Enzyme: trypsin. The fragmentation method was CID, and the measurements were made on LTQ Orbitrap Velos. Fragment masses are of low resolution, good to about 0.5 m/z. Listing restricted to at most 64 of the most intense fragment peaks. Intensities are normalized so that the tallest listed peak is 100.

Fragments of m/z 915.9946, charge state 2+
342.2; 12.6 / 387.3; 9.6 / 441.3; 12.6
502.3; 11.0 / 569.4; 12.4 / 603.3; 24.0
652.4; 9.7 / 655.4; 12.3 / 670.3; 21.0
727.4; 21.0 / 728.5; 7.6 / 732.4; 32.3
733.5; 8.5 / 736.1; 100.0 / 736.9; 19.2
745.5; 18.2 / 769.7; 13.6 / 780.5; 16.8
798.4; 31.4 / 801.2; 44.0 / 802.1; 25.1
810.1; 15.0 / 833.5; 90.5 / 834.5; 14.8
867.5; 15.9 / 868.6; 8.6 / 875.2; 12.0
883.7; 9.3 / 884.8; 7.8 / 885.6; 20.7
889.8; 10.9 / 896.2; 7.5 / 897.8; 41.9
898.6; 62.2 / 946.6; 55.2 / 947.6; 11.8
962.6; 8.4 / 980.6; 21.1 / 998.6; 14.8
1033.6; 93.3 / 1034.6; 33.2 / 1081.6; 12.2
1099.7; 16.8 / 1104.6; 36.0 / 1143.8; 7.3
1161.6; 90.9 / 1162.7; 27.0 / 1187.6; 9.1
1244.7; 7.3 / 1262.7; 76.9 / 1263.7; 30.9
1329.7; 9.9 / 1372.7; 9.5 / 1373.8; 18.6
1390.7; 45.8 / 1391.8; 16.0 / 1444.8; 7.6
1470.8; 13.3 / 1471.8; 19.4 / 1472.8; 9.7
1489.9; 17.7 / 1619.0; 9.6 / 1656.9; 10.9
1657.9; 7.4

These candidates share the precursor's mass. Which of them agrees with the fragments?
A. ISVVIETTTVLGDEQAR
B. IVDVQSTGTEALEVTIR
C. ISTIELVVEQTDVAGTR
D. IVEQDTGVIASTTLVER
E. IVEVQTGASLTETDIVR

Answer: E
Totals of matched b and y ions: 1 for A, 4 for B, 1 for C, 6 for D and 27 for E.

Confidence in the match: 99%
Peak identities: 342.2 = b3+ | 387.3 = y3+ | 441.3 = b4+ | 502.3 = y4+ | 569.4 = b5+ | 603.3 = y5+ | 652.4 = b6-H2O+ | 670.3 = b6+ | 727.4 = b7+ | 728.5 = b7+ iso1 | 732.4 = y6+ | 733.5 = y6+ iso1 | 745.5 = y14++ | 780.5 = b8-H2O+ | 798.4 = b8+ | 810.1 = y15++ | 833.5 = y7+ | 834.5 = y7+ iso1 | 867.5 = b9-H2O+ | 868.6 = b9-H2O+ iso1 | 885.6 = b9+ | 946.6 = y8+ | 947.6 = y8+ iso1 | 980.6 = b10-H2O+ | 998.6 = b10+ | 1033.6 = y9+ | 1034.6 = y9+ iso1 | 1081.6 = b11-H2O+ | 1099.7 = b11+ | 1104.6 = y10+ | 1143.8 = y11-H2O+ | 1161.6 = y11+ | 1162.7 = y11+ iso1 | 1244.7 = y12-H2O+ | 1262.7 = y12+ | 1263.7 = y12+ iso1 | 1329.7 = b13+ | 1372.7 = y13-H2O+ | 1390.7 = y13+ | 1391.8 = y13+ iso1 | 1444.8 = b14+ | 1471.8 = y14-H2O+ | 1489.9 = y14+ | 1656.9 = b16+ | 1657.9 = b16+ iso1